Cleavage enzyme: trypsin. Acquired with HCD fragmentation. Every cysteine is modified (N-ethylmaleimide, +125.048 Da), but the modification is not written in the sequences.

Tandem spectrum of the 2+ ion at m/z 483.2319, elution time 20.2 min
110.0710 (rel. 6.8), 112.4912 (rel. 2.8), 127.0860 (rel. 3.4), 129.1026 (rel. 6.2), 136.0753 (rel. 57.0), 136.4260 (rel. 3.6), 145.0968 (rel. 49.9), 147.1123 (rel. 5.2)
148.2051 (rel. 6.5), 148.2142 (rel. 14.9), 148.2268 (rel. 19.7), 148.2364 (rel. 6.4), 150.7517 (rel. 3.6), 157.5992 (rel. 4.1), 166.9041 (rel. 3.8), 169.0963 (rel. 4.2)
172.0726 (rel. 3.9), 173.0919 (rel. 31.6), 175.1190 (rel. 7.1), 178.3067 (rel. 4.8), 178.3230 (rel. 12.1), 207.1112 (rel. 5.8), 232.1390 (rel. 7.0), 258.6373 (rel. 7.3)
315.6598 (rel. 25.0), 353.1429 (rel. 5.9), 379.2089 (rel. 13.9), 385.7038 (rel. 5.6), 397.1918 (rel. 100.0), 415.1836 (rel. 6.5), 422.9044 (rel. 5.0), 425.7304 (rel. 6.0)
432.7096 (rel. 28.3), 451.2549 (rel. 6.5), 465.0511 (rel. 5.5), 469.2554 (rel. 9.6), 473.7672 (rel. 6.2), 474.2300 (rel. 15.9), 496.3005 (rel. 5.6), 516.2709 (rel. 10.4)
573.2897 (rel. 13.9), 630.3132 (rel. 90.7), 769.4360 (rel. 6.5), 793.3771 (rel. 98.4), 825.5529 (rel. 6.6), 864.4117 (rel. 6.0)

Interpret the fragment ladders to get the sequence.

The precursor sits at m/z 483.2319 with charge 2+, so the neutral mass is 964.449 Da.

The y ladder begins at 19.018 (water plus a proton) and is read from the C-terminus:
y1 175.1190: +156.1012 = R
y2 232.1390: +57.0200 = G
y3 379.2089: +147.0699 = F
y4 516.2709: +137.0620 = H
y5 573.2897: +57.0188 = G
y6 630.3132: +57.0235 = G
y7 793.3771: +163.0639 = Y
y8 864.4117: +71.0346 = A
The whole peptide (MH+) lies 101.04 above the last y ion, matching T

We match the spectrum to TAYGGHFGR, calculated mass 964.452 Da.

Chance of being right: 99%
What each peak is: immonium H 110.07 | immonium Y 136.08 | a2+ 145.10 | b2+ 173.09 | y1+ 175.12 | y2+ 232.14 | y4++ 258.64 | y6++ 315.66 | y3+ 379.21 | y7++ 397.19 | y8++ 432.71 | precursor-H2O++ 474.23 | y4+ 516.27 | y5+ 573.29 | y6+ 630.31 | y7+ 793.38 | y8+ 864.41